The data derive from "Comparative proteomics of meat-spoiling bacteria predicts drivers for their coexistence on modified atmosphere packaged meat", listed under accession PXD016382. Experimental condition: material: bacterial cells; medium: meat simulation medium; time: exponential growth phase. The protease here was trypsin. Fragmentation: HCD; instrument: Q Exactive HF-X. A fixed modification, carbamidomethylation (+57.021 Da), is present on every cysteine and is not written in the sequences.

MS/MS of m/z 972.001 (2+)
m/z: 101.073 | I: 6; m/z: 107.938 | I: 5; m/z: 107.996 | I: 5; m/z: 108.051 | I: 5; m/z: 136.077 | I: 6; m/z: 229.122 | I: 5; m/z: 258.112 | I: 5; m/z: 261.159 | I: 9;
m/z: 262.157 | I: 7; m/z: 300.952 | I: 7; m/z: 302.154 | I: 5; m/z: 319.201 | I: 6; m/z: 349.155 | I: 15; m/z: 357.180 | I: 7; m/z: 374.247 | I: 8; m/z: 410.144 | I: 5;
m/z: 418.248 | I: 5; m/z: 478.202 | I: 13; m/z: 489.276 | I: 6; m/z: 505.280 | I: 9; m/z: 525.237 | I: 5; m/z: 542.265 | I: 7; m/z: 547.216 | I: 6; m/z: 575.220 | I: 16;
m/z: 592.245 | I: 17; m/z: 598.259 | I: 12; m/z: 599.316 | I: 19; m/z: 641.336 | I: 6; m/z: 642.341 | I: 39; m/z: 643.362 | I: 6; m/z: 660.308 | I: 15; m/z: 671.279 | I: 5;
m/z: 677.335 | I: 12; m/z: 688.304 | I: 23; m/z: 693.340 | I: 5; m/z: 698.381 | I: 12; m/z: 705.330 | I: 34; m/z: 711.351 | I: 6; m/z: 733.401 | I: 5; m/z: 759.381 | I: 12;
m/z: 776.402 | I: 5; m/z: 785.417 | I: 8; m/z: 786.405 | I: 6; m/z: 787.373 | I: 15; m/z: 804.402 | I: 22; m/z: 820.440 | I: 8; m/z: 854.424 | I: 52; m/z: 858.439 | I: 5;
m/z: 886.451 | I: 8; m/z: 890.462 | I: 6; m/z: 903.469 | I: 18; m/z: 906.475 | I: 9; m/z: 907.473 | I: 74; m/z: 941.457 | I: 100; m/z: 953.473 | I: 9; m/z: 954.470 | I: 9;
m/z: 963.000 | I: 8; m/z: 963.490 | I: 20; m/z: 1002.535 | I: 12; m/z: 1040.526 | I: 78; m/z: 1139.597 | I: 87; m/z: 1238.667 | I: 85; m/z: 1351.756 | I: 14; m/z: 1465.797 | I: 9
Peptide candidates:
1. YGQENIVVVSPDHSGVSR, probability 0.99
Formula: C83H131N25O29
Explained intensity: 72%
Bond coverage: 13 of 17
Precursor neutral mass: 1941.987 Da
Residues whose order the peaks leave open: G2-Q3, P11-D12, G15-V16, S17-R18
Assignments:
m/z: 101.073 | I: 6 imm(Q); m/z: 107.938 | I: 5 n/a; m/z: 107.996 | I: 5 n/a; m/z: 108.051 | I: 5 n/a; m/z: 136.077 | I: 6 imm(Y); m/z: 229.122 | I: 5 n/a; m/z: 258.112 | I: 5 int QE; m/z: 261.159 | I: 9 n/a;
m/z: 262.157 | I: 7 y2; m/z: 300.952 | I: 7 n/a; m/z: 302.154 | I: 5 n/a; m/z: 319.201 | I: 6 n/a; m/z: 349.155 | I: 15 b3; m/z: 357.180 | I: 7 int ENI; m/z: 374.247 | I: 8 n/a; m/z: 410.144 | I: 5 n/a;
m/z: 418.248 | I: 5 y4; m/z: 478.202 | I: 13 b4; m/z: 489.276 | I: 6 n/a; m/z: 505.280 | I: 9 y5; m/z: 525.237 | I: 5 n/a; m/z: 542.265 | I: 7 n/a; m/z: 547.216 | I: 6 n/a; m/z: 575.220 | I: 16 b5-NH3;
m/z: 592.245 | I: 17 b5; m/z: 598.259 | I: 12 n/a; m/z: 599.316 | I: 19 n/a; m/z: 641.336 | I: 6 n/a; m/z: 642.341 | I: 39 y6; m/z: 643.362 | I: 6 n/a; m/z: 660.308 | I: 15 n/a; m/z: 671.279 | I: 5 n/a;
m/z: 677.335 | I: 12 a6; m/z: 688.304 | I: 23 b6-NH3; m/z: 693.340 | I: 5 n/a; m/z: 698.381 | I: 12 n/a; m/z: 705.330 | I: 34 b6; m/z: 711.351 | I: 6 b13-NH3 2+; m/z: 733.401 | I: 5 y14 2+; m/z: 759.381 | I: 12 n/a;
m/z: 776.402 | I: 5 a7; m/z: 785.417 | I: 8 n/a; m/z: 786.405 | I: 6 n/a; m/z: 787.373 | I: 15 b7-NH3; m/z: 804.402 | I: 22 b7; m/z: 820.440 | I: 8 n/a; m/z: 854.424 | I: 52 y8; m/z: 858.439 | I: 5 n/a;
m/z: 886.451 | I: 8 b8-NH3; m/z: 890.462 | I: 6 y17 2+; m/z: 903.469 | I: 18 b8; m/z: 906.475 | I: 9 n/a; m/z: 907.473 | I: 74 n/a; m/z: 941.457 | I: 100 y9; m/z: 953.473 | I: 9 n/a; m/z: 954.470 | I: 9 n/a;
m/z: 963.000 | I: 8 prec-H2O 2+; m/z: 963.490 | I: 20 prec-NH3 2+; m/z: 1002.535 | I: 12 b9; m/z: 1040.526 | I: 78 y10; m/z: 1139.597 | I: 87 y11; m/z: 1238.667 | I: 85 y12; m/z: 1351.756 | I: 14 y13; m/z: 1465.797 | I: 9 y14